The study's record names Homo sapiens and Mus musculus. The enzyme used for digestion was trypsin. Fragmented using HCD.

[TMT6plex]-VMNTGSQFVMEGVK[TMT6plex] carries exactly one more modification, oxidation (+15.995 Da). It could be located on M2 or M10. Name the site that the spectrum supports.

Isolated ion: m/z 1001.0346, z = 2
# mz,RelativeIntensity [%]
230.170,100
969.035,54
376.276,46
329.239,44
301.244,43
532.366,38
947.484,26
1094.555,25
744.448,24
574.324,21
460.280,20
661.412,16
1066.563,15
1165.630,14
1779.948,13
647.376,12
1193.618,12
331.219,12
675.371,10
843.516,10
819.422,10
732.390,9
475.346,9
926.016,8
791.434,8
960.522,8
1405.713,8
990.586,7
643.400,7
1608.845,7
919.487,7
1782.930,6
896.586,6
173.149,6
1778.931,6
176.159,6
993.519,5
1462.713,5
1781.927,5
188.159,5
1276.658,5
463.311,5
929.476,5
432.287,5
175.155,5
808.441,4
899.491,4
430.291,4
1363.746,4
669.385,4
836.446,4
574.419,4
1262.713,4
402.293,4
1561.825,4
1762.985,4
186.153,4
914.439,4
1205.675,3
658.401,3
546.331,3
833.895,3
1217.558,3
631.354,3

M10 bears the modification, and the peptide is [TMT6plex]-VMNTGSQFVM[Oxidation]EGVK[TMT6plex]. Compatible with b3 at 574.324, b7 at 947.484 and b8 at 1094.555: M10. Not compatible: M2.

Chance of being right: 99%
Fragment annotation:
tag ion	230.170
prec-CH4SO++	969.035
y1	376.276
b1	329.239
a1	301.244
y3	532.366
b7	947.484
b8	1094.555
y5-CH4SO	744.448
b3	574.324
b2	460.280
y4	661.412
a8	1066.563
a9	1165.630
a4	647.376
b9	1193.618
b4	675.371
y6-CH4SO	843.516
b6	819.422
b5	732.390
y2	475.346
a6	791.434
y7-CH4SO	990.586
y4-H2O	643.400
a7	919.487
b12-CH4SO	1462.713
b10-CH4SO	1276.658
b7-H2O	929.476
a2	432.287
y5	808.441
y11-CH4SO	1363.746
y9-CH4SO	1205.675
a3	546.331